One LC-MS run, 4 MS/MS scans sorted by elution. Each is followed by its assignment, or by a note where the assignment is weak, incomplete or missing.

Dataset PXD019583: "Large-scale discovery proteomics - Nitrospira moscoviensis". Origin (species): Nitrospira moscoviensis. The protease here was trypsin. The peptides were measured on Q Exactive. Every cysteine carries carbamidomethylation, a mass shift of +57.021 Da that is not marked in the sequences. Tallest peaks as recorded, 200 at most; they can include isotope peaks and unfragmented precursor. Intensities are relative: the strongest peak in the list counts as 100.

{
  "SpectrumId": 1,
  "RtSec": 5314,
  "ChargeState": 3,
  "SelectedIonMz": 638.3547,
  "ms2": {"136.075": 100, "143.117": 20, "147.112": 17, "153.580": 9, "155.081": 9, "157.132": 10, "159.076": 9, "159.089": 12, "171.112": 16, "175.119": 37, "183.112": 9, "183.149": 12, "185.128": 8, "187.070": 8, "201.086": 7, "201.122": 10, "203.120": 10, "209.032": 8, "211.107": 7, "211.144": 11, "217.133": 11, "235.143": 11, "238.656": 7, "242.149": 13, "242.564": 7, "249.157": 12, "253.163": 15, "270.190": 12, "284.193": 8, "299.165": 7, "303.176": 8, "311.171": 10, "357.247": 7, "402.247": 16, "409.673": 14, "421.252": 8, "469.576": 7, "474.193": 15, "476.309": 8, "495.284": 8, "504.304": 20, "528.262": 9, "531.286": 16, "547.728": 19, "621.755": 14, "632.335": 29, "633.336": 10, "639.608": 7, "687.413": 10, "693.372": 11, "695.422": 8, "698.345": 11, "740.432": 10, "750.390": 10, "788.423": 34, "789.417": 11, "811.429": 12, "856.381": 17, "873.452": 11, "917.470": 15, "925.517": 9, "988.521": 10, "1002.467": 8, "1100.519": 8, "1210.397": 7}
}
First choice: ASAGLIVAGLAAEGVTEVQR as its M+1 isotope
Probability correct: 99%
What each peak is: b2 = 159.076, y1 = 175.119, int. AGL = 242.149, y2 = 303.176, y3 = 402.247, b6-H2O = 495.284, y4 = 531.286, y5 = 632.335, y5 isotope = 633.336, b9 = 740.432, y7 = 788.423, y8 = 917.470, y9 = 988.521

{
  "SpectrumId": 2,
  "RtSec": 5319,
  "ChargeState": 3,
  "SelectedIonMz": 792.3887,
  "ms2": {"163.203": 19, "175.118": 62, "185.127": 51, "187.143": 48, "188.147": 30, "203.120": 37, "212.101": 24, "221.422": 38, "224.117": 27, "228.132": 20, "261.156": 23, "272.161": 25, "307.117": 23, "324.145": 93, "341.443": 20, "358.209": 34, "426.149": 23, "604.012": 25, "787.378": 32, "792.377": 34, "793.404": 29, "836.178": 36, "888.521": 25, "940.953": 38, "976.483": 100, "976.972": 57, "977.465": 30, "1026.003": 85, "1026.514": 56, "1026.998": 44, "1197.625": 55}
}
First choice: WHVAGPWSTALRPEFYWDR as its M+1 isotope
Probability correct: 60%
Other contenders: something unlisted (confidence 40%)
What each peak is: y1 = 175.118, int. VAG = 228.132, b2 = 324.145, y15^2+ = 940.953, y16^2+ = 976.483, y17^2+ = 1026.003, y17^2+ isotope = 1026.514

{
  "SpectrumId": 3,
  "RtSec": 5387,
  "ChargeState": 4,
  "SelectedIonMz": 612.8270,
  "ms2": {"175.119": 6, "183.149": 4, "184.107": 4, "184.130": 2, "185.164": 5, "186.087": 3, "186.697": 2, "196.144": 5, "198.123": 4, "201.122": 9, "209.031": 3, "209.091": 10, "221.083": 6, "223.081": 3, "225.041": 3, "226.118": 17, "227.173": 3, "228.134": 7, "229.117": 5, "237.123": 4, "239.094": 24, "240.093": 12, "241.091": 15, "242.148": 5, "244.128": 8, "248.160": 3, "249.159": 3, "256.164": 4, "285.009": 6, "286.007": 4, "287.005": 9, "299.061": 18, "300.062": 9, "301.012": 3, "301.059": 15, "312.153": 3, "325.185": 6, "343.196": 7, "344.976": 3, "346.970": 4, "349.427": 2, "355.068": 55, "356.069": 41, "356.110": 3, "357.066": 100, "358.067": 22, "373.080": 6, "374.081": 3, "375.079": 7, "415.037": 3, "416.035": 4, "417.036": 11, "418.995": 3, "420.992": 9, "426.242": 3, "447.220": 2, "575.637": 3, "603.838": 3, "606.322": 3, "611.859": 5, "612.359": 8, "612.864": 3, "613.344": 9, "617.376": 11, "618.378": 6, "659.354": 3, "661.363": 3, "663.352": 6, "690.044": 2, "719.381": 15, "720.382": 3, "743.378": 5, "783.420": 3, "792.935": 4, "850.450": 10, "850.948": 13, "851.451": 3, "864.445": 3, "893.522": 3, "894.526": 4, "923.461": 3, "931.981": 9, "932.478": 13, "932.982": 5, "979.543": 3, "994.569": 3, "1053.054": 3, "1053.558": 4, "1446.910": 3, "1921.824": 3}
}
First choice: DKVGALYDLLRPFASHGLNMTK as its M+2 isotope
Probability correct: 90%
What each peak is: b2-H2O = 226.118, b2 = 244.128, y2 = 248.160, b3-H2O = 325.185, b3 = 343.196, y5 = 606.322, y17^3+ = 659.354, y6 = 663.352, b19^3+ = 690.044, y14^2+ = 792.935, y15^2+ = 850.450, y15^2+ isotope = 850.948, y15^2+ 2nd isotope = 851.451, y16-NH3^2+ = 923.461, y16^2+ = 931.981, y16^2+ isotope = 932.478, y16^2+ 2nd isotope = 932.982

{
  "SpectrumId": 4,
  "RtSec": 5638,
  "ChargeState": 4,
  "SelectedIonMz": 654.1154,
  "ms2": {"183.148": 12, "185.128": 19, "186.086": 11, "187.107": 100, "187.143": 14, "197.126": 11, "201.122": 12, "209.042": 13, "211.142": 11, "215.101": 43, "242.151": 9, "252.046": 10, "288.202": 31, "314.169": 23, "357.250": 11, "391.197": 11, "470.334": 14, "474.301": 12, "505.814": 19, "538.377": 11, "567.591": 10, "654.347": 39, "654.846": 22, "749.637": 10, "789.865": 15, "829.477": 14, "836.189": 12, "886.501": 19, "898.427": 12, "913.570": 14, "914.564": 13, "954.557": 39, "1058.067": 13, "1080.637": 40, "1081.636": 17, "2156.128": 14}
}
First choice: DVVALASWLSTFKNPSVNTPKPIK as its M+1 isotope
Probability correct: 90%
What each peak is: a2 = 187.107, b2 = 215.101, b3 = 314.169, y3 = 357.250, y15^2+ = 829.477, y19^2+ = 1058.067, y10 = 1080.637, y10 isotope = 1081.636